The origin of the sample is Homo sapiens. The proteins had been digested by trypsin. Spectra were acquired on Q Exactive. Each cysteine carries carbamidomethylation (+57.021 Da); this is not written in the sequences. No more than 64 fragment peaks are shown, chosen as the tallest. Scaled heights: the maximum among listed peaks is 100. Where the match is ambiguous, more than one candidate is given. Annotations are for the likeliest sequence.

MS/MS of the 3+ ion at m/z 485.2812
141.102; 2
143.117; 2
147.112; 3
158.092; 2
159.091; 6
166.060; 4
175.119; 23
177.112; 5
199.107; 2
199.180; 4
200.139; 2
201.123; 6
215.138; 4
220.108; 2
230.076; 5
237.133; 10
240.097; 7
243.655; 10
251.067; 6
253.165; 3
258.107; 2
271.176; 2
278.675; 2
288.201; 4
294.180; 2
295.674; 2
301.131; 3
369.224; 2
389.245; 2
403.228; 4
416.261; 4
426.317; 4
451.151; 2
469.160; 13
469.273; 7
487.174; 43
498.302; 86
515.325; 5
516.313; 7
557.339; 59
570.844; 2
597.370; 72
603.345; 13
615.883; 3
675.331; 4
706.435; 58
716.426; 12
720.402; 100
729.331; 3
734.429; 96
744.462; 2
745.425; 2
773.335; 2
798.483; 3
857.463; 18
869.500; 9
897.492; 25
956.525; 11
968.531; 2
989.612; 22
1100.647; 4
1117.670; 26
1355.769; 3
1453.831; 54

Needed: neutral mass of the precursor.
1452.822 Da, found by subtracting 1.00728 from the m/z and multiplying the difference by 3.

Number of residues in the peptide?
12 residues.

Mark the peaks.
175.119 is y1; 288.201 is y2; 389.245 is y3; 243.655 is y4++; 557.339 is y5; 720.402 is y6; 857.463 is y7; 956.525 is y8; 498.302 is b4; 597.370 is b5; 734.429 is b6; 897.492 is b7; 968.531 is b8; 158.092 is y1-NH3; 271.176 is y2-NH3; 469.273 is y4-NH3; 253.165 is b2-NH3; 706.435 is a6; 869.500 is a7; 1453.831 is parent; 199.107 is PT internal; 215.138 is TI internal; 237.133 is VH internal; 301.131 is HY internal

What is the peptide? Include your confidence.
#1 LRLDVHYAPTIR (very strong)

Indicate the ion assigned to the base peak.
m/z 720.402: y6, the last 6 residues (YAPTIR), charge 1+.

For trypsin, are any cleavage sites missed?
1, on the C-terminal side of R2.

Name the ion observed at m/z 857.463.
The signal at m/z 857.463 corresponds to y7, namely the last 7 residues (HYAPTIR), charge 1+.

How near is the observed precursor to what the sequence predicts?
The deviation from the calculated m/z of 485.2807 is +1.1 ppm.